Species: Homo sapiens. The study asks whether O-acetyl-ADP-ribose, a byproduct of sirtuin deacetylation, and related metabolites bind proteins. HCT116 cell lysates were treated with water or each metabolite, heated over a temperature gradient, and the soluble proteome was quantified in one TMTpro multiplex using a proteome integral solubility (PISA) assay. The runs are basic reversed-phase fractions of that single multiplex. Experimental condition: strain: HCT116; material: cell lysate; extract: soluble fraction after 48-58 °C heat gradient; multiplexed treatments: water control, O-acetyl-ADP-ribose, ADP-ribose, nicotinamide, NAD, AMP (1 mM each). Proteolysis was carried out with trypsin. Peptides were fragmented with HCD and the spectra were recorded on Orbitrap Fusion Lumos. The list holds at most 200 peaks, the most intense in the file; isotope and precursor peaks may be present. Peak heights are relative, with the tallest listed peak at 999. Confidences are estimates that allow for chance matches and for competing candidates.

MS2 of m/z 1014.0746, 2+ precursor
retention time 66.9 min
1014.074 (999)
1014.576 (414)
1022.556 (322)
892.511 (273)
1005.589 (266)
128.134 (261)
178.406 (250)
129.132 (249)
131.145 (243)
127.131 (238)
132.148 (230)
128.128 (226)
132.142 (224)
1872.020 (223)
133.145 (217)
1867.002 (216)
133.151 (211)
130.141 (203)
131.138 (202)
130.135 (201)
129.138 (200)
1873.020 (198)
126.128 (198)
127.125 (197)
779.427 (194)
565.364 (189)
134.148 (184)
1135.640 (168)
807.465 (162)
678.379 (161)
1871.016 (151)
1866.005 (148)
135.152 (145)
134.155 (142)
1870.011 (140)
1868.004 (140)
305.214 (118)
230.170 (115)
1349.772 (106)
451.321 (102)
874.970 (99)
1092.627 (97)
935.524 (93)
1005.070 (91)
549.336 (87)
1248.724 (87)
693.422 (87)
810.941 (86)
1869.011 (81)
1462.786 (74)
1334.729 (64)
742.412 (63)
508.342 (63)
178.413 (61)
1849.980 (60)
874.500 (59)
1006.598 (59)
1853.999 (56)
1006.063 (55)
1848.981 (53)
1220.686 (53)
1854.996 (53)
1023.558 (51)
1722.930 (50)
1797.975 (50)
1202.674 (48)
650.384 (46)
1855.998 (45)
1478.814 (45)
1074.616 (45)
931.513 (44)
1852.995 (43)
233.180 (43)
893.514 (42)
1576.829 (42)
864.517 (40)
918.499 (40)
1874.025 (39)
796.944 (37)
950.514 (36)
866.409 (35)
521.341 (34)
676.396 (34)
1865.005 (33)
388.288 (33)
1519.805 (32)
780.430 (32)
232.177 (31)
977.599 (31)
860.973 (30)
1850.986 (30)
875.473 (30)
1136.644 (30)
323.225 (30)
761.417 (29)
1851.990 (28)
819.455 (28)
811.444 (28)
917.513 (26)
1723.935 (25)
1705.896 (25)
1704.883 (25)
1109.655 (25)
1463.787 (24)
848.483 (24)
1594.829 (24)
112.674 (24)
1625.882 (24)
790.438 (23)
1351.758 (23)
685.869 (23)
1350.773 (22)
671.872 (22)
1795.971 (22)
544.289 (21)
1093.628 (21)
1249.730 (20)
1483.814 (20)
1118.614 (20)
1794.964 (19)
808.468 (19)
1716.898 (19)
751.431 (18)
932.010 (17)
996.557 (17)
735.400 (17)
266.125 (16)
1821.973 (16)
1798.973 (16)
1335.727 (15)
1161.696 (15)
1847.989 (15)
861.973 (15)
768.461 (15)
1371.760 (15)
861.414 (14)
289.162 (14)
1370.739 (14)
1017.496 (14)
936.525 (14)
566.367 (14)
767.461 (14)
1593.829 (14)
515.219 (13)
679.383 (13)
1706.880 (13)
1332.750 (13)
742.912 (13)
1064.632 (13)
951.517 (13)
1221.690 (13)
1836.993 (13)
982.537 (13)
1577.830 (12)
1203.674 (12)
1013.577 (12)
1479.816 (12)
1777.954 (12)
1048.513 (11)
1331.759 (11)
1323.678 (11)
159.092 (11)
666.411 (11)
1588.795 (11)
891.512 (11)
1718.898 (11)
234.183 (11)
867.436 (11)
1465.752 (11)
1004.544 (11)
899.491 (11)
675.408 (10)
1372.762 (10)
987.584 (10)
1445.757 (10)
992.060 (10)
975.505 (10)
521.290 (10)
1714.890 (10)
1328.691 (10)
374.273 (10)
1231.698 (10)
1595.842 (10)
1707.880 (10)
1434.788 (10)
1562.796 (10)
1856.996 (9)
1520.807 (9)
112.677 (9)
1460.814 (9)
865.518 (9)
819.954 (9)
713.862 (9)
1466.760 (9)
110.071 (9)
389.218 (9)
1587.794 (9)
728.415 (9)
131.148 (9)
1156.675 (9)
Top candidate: [+304.2071]-PFETLLSQNQGGK[+304.2071]
Conf.: near certain, 99%
Could also be: none found
Mods: a TMTpro tag on the N-terminus and a TMTpro tag on K13
Theoretical neutral mass: 2026.1344 Da
Precursor error: +0.1 ppm
Intensity explained: 70%
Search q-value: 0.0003
Taxon: Homo sapiens
Observed mass: 2026.135 Da
Ion assignments: 451.32: y1 | 508.34: y2 | 565.36: y3 | 693.42: y4 | 807.47: y5 | 935.52: y6 | 1022.56: y7 | 1135.64: y8 | 1248.72: y9 | 1349.77: y10 | 1478.81: y11 | 1625.88: y12 | 549.34: b2 | 678.38: b3 | 779.43: b4 | 892.51: b5 | 1005.59: b6 | 1092.63: b7 | 1220.69: b8 | 1334.73: b9 | 1462.79: b10 | 1519.81: b11 | 1576.83: b12 | 675.41: y4-H2O | 676.40: y4-NH3 | 790.44: y5-NH3 | 918.50: y6-NH3 | 1004.54: y7-H2O | 1118.61: y8-NH3 | 1231.70: y9-NH3 | 1331.76: y10-H2O | 1332.75: y10-NH3 | 1460.81: y11-H2O | 761.42: b4-H2O | 874.50: b5-H2O | 987.58: b6-H2O | 1074.62: b7-H2O | 1202.67: b8-H2O | 1445.76: b10-NH3 | 374.27: a1 | 521.34: a2 | 650.38: a3 | 751.43: a4 | 864.52: a5 | 977.60: a6 | 1064.63: a7 | 1434.79: a10 | 1005.07: p-H2O^2+ | 1014.07: p^2+ | 305.21: cleaved tag | 126.13: reporter | 127.13: reporter | 127.13: reporter | 128.13: reporter | 128.13: reporter | 129.13: reporter | 129.14: reporter | 130.14: reporter | 130.14: reporter | 131.14: reporter | 131.15: reporter | 131.15: reporter | 132.14: reporter | 132.15: reporter | 133.15: reporter | 133.15: reporter | 134.15: reporter | 134.16: reporter | 135.15: reporter | 566.37: y3 isotope | 679.38: b3 isotope | 780.43: b4 isotope | 808.47: y5 isotope | 865.52: a5 isotope | 893.51: b5 isotope | 936.53: y6 isotope | 1006.60: b6 isotope | 1014.58: p^2+ isotope | 1023.56: y7 isotope | 1093.63: b7 isotope | 1136.64: y8 isotope | 1203.67: b8-H2O isotope | 1221.69: b8 isotope | 1249.73: y9 isotope | 1335.73: b9 isotope | 1350.77: y10 isotope | 1463.79: b10 isotope | 1479.82: y11 isotope | 1520.81: b11 isotope | 1577.83: b12 isotope